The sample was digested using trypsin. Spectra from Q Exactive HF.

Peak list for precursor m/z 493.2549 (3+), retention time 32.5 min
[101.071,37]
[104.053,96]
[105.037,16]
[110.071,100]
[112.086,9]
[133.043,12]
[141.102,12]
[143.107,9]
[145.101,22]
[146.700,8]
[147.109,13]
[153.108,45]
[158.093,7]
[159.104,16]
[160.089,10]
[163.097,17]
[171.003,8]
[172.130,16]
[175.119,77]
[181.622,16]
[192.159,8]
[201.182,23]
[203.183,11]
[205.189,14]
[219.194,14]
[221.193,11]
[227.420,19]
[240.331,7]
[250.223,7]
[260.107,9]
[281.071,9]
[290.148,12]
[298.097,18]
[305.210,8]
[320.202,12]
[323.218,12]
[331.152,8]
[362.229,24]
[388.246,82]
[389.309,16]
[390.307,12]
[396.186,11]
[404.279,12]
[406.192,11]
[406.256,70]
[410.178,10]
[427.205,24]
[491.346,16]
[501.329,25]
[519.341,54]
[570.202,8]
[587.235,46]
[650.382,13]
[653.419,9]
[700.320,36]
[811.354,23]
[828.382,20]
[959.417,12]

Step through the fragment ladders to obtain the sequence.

Precursor m/z = 493.2549, charge = 3+, neutral mass = 1476.743 Da.

In the y series, reading runs from the C-terminus and begins at water plus a proton (19.018):
y1 175.119: +156.101 = R
y2 290.148: +115.029 = D
y3 427.205: +137.057 = H
y4 587.235: +160.030 = C(+57.02)
y5 700.320: +113.085 = L/I
y6 828.382: +128.062 = Q
y7 959.417: +131.035 = M
Delta mass, final y ion to intact peptide (MH+): 518.33 = maybe L/I + T, after taking off the terminal +304.21; order not shown

The b ladder begins at 1.007 (a proton) and is read from the N-terminus:
b1 406.256: +405.249 = T with the terminal +304.21
b2 519.341: +113.085 = L/I
b3 650.382: +131.041 = M

The peptide that matches is (+304.21)-TIMQLC(+57.02)HDR, with a calculated mass of 1476.748 Da. These steps cannot tell L from I.

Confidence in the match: near certain, 99%
Annotation: 110.071 is Imm-H, 104.053 is Imm-M, 175.119 is y1+, 406.256 is b1+, 519.341 is b2+, 587.235 is y4+, 101.071 is Imm-Q, 700.320 is y5+, 501.329 is b2-H2O+, 427.205 is y3+, 811.354 is y6-NH3+, 828.382 is y6+, 298.097 is int C(+57.02)H, 491.346 is a2+, 650.382 is b3+, 133.043 is Imm-C(cam), 959.417 is y7+, 290.148 is y2+, 410.178 is y3-NH3+, 260.107 is int MQ, 112.086 is Imm-R-NH3, 305.210 is whole tag, 570.202 is y4-NH3+, 158.093 is y1-NH3+